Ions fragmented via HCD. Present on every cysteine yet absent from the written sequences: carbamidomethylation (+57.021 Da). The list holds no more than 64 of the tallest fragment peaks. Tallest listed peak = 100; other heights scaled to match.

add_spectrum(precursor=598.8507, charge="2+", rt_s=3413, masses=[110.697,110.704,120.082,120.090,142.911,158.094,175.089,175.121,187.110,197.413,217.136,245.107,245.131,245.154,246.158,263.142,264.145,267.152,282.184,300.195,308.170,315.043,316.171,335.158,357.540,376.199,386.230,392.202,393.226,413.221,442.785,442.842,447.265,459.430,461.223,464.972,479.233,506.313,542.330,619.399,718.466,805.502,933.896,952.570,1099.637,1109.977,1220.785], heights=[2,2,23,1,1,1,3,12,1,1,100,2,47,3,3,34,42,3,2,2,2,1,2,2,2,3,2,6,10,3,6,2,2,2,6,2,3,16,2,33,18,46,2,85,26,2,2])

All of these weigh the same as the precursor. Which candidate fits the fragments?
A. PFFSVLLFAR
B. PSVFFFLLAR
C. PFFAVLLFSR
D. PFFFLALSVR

Answer: A

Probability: 99%
Peak identities: 217.14 -> a2+, 952.57 -> y8+, 245.13 -> b2+, 805.50 -> y7+, 619.40 -> y5+, 1099.64 -> y9+, 120.08 -> Imm-F, 718.47 -> y6+, 506.31 -> y4+, 175.12 -> y1+, 393.23 -> y3+, 461.22 -> b4-H2O+, 392.20 -> b3+, 376.20 -> y3-NH3+, 246.16 -> y2+, 479.23 -> b4+, 447.27 -> int. FSVL, 282.18 -> int. SVL-H2O, 300.20 -> int. SVL, 158.09 -> y1-NH3+, 187.11 -> int. SV